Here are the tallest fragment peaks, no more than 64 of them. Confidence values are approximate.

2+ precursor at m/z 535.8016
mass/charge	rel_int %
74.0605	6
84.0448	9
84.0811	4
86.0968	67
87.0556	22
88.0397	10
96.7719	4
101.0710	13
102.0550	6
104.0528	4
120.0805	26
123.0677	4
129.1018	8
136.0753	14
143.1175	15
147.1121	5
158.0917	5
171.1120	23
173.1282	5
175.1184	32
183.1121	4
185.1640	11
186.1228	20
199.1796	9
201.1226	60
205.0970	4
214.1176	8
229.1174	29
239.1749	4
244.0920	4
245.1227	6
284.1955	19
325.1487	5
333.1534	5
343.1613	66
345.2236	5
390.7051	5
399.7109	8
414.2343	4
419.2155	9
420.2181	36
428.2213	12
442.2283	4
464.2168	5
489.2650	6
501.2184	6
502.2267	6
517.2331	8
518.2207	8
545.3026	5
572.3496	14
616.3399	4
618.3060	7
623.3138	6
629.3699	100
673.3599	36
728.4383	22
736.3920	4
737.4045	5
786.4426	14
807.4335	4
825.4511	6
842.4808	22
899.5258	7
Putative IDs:
* DLNVGGGLGIR: 0.99
Molecular formula: C45H79N15O15
Monoisotopic mass: 1069.5880 Da
Cleavages seen: 6 of 10
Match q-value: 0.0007
Neutral mass: 1069.589 Da
Peaks accounted for: y7 = 629.3699 | imm L/I = 86.0968 | b3 = 343.1613 | a2 = 201.1226 | y1 = 175.1184 | b2 = 229.1174 | int(GL) = 171.1120 | y8 = 728.4383 | imm N = 87.0556 | y9 = 842.4808 | int(NV-CO) = 186.1228 | int(LGI) = 284.1955 | int(GL-CO) = 143.1175 | y6 = 572.3496 | a1 = 88.0397 | int(NV) = 214.1176 | y9-NH3 = 825.4511 | y3 = 345.2236 | y1-NH3 = 158.0917 | b3-H2O = 325.1487 | a4 = 414.2343 | b4 = 442.2283

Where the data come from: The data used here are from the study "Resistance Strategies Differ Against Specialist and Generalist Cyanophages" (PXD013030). The sample: organism: Synechococcus; treatment: cyanophage infection. Protease used: trypsin. Tandem mass spectra were obtained on Q Exactive by means of HCD fragmentation.